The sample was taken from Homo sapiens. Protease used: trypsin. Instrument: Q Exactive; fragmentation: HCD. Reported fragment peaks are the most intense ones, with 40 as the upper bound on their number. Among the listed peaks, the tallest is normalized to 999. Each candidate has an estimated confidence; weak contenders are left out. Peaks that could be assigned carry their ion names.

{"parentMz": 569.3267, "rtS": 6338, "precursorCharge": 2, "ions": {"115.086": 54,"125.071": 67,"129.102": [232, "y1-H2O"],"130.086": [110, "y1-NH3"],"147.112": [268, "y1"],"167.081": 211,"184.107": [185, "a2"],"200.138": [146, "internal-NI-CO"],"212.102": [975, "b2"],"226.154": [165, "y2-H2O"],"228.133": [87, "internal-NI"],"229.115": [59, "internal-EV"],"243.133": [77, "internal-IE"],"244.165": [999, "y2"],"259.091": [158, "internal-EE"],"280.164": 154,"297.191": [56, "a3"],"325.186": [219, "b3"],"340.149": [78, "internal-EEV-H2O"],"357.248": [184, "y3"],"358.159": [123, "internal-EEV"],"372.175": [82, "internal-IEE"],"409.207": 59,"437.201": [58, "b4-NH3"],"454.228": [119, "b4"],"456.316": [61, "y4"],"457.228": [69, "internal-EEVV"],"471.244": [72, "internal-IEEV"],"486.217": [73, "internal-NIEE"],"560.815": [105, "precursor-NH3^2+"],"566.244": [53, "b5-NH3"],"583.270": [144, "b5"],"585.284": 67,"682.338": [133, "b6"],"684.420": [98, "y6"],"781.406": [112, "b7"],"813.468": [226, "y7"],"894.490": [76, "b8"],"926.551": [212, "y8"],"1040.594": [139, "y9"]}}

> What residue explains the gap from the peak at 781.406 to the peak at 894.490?
Between the peaks lies a gap of 113.084, matching leucine or isoleucine (L/I), for which the residue mass is 113.084.

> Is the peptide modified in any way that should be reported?
No, none.

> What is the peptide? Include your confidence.
PNIEEVVLPK
Confidence: 99%

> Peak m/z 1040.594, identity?
m/z 1040.594 is y9: the last 9 residues (NIEEVVLPK), charge 1+.

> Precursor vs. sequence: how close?
Theoretical m/z = 569.3293, thus error = -4.6 ppm.

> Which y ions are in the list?
y1, y2, y3, y4, y6, y7, y8 and y9.

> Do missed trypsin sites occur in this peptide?
No.